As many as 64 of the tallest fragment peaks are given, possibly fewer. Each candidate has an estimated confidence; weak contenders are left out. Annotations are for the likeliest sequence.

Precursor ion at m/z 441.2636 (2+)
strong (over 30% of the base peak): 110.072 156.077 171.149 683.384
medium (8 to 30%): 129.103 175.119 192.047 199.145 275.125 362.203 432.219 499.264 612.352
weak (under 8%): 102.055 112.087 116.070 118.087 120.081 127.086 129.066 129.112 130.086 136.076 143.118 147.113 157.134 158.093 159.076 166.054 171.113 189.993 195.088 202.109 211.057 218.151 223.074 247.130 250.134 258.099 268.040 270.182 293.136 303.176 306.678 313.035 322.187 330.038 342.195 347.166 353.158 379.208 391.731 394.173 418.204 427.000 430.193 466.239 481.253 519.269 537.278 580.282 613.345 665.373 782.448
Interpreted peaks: 147.113 is y1; 218.151 is y2; 362.203 is y4; 499.264 is y5; 250.134 is y5^2+; 612.352 is y6; 306.678 is y6^2+; 683.384 is y7; 342.195 is y7^2+; 782.448 is y8; 391.731 is y8^2+; 199.145 is b2; 270.182 is b3; 129.103 is y1-H2O; 130.086 is y1-NH3; 481.253 is y5-H2O; 665.373 is y7-H2O; 171.149 is a2; 143.118 is int VA-CO; 159.076 is int SA; 171.113 is int VA; 195.088 is int HG; 322.187 is int ALH; 353.158 is int HGSA; 379.208 is int ALHG; 110.072 is immonium H
Leading candidate: VVALHGSAK
Chance of being right: 99%
Lower-ranked matches: nothing close
Modifications: none
Molecular formula: C39H68N12O11
Theoretical neutral mass: 880.5131 Da
Intensity explained: 60%
Bonds covered: 7 of 8
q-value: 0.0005

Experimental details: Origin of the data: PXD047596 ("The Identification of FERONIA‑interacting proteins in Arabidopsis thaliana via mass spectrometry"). Derived from Arabidopsis thaliana. Digestion was done with trypsin. The mass spectrometer used was Q Exactive HF-X, with HCD as the fragmentation method.